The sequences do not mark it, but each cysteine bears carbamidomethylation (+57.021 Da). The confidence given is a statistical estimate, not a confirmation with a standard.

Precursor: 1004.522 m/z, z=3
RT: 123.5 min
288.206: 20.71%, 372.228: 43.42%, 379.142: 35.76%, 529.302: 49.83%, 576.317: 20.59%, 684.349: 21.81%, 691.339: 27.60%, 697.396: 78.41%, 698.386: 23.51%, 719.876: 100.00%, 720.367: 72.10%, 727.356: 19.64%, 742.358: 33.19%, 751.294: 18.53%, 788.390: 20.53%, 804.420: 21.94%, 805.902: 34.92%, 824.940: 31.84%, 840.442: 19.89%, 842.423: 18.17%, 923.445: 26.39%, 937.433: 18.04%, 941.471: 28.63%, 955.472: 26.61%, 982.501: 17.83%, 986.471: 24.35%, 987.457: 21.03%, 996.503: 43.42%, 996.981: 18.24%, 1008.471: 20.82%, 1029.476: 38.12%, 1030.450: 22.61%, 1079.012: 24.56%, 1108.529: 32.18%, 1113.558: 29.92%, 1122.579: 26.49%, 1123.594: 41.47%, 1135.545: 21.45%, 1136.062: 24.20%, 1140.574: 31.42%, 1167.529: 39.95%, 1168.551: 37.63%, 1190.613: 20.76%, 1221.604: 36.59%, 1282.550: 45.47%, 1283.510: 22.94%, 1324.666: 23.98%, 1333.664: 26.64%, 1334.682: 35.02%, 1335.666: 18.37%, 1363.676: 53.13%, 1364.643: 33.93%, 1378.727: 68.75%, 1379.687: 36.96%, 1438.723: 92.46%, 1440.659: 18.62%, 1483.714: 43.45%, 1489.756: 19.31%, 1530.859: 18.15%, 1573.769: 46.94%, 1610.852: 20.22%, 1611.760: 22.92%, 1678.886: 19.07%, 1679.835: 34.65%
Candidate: VDCSGLGPHIMPVPIPLDTAHLDLSSNR
Confidence in the match: good
PTMs: only the fixed ones
Elemental formula: C130H211N37O41S2
Calculated mass: 3010.5005 Da
Matched intensity: 26%
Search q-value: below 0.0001
Protein's organism: Homo sapiens
Precursor neutral mass: 3010.544 Da
Assignments: y5 = 576.32, y6 = 691.34, y13^2+ = 719.88, y7 = 804.42, y15^2+ = 824.94, y8 = 941.47, y10 = 1113.56, b11 = 1167.53, y22^2+ = 1190.61, y12-17 = 1324.67, b13 = 1363.68, y13 = 1438.72, b15 = 1573.77

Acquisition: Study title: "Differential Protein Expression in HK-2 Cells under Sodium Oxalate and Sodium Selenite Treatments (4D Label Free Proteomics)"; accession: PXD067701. Sample organism: Homo sapiens. Sample conditions: strain: HK-2; material: cells. The digestion used trypsin. How were the spectra acquired? On Q Exactive, using HCD.